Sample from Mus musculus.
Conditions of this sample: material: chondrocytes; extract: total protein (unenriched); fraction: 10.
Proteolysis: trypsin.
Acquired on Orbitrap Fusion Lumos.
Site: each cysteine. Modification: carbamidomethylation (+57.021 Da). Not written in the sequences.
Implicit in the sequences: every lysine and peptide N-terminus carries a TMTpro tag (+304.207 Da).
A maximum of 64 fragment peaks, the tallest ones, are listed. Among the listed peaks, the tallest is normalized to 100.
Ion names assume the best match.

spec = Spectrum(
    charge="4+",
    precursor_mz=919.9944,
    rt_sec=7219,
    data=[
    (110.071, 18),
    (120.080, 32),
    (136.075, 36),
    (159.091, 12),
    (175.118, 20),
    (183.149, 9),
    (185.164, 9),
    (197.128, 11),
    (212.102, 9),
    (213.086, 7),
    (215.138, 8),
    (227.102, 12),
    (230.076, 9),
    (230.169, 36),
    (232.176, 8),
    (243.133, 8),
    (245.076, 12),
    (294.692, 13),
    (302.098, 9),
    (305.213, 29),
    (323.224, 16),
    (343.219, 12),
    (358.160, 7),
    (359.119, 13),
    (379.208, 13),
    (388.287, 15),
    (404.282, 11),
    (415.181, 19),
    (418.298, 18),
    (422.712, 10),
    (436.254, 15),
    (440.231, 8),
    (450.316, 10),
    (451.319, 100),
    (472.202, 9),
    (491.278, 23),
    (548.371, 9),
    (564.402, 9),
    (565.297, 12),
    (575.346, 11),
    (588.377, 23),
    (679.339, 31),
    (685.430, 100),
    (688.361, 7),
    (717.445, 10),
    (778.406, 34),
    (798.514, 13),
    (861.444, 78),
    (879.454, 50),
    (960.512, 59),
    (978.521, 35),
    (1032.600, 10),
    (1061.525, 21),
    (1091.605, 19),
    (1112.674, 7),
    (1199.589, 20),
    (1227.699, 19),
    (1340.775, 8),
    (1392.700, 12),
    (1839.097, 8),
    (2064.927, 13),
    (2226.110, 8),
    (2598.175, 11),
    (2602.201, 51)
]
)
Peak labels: 451.319 -> y1 +K; 588.377 -> y2 +H; 294.692 -> y2++; 685.430 -> y3 +P; 343.219 -> y3++; 798.514 -> y4 +L; 1112.674 -> y8; 436.254 -> b1 +M; 565.297 -> b2 +E; 679.339 -> b3 +N; 778.406 -> b4 +V; 879.454 -> b5 +T; 978.521 -> b6 +V; 1091.605 -> b7 +L; 1392.700 -> b10 +GED; 861.444 -> b5-H2O; 960.512 -> b6-H2O; 215.138 -> EL-CO internal; 230.076 -> ND internal; 243.133 -> EL internal; 245.076 -> ED internal; 302.098 -> GED internal; 358.160 -> DEL internal; 359.119 -> NDE internal; 415.181 -> LGED internal; 472.202 -> NDEL internal; 110.071 -> imm. H; 136.075 -> imm. Y; 305.213 -> cleaved tag
Top hit: MENVTVLGEDVIVNDELYLNGASVLPHK (0.90)
PTMs: only the fixed ones
Molecular formula: C151[13C]14H268N36[15N]4O51S
Precursor mass error: -5.3 ppm
Cleavages seen: 13 of 27
Protein match: Mannose-1-phosphate guanylyltransferase catalytic subunit beta (Gmppb, Q8BTZ7)
Location: 320-347
Residues whose order the peaks leave open: G8-D10, V11-N20, G21-V24